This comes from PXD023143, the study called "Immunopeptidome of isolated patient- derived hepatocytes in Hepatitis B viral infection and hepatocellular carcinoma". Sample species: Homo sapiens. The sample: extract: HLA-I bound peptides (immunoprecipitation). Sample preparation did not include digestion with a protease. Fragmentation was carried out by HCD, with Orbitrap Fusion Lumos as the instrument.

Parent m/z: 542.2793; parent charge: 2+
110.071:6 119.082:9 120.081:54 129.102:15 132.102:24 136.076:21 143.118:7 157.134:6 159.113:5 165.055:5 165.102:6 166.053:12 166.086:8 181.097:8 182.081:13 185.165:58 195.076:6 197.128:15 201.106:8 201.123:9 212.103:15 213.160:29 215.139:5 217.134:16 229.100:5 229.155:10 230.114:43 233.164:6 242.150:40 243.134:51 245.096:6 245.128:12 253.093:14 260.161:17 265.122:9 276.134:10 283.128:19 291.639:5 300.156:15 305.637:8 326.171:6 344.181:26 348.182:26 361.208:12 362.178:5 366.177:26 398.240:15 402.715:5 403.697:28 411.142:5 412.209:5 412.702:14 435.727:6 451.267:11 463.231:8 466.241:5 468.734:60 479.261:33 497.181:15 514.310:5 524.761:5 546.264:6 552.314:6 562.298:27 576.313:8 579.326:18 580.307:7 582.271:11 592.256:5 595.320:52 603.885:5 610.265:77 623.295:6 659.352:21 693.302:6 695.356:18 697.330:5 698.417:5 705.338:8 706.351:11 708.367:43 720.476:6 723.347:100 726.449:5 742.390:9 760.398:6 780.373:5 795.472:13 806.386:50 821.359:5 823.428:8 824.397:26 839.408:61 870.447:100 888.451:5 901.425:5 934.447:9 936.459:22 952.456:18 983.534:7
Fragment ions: 132.102 = y1 +L | 260.161 = y2 +Q | 361.208 = y3 +T | 245.096 = b2 +M[+15.9949]P | 497.181 = b4 +HD | 610.265 = b5 +L | 305.637 = b5++ | 723.347 = b6 +I | 362.178 = b6++ | 824.397 = b7 +T | 412.702 = b7++ | 952.456 = b8 +Q | 242.150 = y2-H2O | 243.134 = y2-NH3 | 344.181 = y3-NH3 | 181.097 = b2-CH4SO | 546.264 = b5-CH4SO | 592.256 = b5-H2O | 659.352 = b6-CH4SO | 705.338 = b6-H2O | 760.398 = b7-CH4SO | 806.386 = b7-H2O | 403.697 = b7-H2O++ | 934.447 = b8-H2O | 582.271 = a5 | 695.356 = a6 | 366.177 = int. HDL | 463.231 = int. PHDL | 479.261 = int. HDLI | 576.313 = int. PHDLI | 110.071 = imm H
Best match: M[+15.9949]PHDLITQL
P(correct): 0.99
Other possibilities: none
PTMs: oxidation on M1
Molecular formula: C47H78N12O15S
Error: +0.9 ppm
Explained intensity: 39%
Bonds covered: 6 of 8
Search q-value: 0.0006
Protein match: Gamma-tubulin complex component 2 (TUBGCP2, Q9BSJ2)
Taxon: Homo sapiens
Residues the ladder does not order: M1-P2, H3-D4
Probably mixed in: FPMEIRQY, charge 2, m/z 542.27; its peaks: 182.081 = y1 | 245.128 = b2 | 466.241 = y3 | 579.326 = y4 | 708.367 = y5 | 839.408 = y6 | 936.459 = y7